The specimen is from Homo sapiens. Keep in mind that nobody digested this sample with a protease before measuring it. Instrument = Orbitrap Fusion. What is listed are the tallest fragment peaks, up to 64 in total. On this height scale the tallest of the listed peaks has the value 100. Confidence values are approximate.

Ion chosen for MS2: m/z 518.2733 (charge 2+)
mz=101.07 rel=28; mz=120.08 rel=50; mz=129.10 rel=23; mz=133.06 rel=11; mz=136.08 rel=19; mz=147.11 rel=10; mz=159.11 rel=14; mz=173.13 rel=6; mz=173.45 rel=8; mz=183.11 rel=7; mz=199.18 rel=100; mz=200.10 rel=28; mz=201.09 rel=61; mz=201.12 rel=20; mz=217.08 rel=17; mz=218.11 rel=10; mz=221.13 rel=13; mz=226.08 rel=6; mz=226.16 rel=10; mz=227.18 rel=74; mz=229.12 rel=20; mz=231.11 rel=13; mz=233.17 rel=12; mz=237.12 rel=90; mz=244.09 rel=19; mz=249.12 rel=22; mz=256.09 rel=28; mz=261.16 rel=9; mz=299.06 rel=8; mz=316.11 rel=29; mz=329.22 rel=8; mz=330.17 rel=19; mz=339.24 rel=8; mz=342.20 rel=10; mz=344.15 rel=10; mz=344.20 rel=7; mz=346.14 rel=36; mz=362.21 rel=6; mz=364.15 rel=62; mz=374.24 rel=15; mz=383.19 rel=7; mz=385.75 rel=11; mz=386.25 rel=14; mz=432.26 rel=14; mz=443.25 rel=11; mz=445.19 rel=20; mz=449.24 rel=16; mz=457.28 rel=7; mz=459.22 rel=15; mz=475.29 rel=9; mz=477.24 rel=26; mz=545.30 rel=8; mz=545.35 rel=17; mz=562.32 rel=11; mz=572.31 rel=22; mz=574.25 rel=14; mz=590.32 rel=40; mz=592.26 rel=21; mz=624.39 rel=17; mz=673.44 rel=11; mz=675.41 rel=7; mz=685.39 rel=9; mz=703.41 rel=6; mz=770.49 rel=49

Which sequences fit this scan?
1. LLFTDLDQA (99%)

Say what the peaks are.
101.07 (immonium Q), 120.08 (immonium F), 199.18 (a(2)), 200.10 (y(2)-H2O), 201.09 (y(2)-NH3), 218.11 (y(2)), 227.18 (b(2)), 316.11 (y(3)-NH3), 330.17 (int(TDL)), 344.15 (int(DLD)), 344.20 (int(LFT-H2O)), 346.14 (int(FTD-H2O)), 362.21 (int(LFT)), 364.15 (int(FTD)), 374.24 (b(3)), 445.19 (int(TDLD)), 457.28 (b(4)-H2O), 475.29 (b(4)), 477.24 (int(LFTD)), 562.32 (a(5)), 572.31 (b(5)-H2O), 590.32 (b(5)), 675.41 (a(6)), 685.39 (b(6)-H2O), 703.41 (b(6))

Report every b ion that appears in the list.
b2, b3, b4, b5 and b6.

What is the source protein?
Transcription factor GATA-6 (GATA6, Q92908), residues 113 to 121.

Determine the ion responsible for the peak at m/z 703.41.
The m/z 703.41 peak is b(6), meaning the first 6 residues (LLFTDL), charge 1+.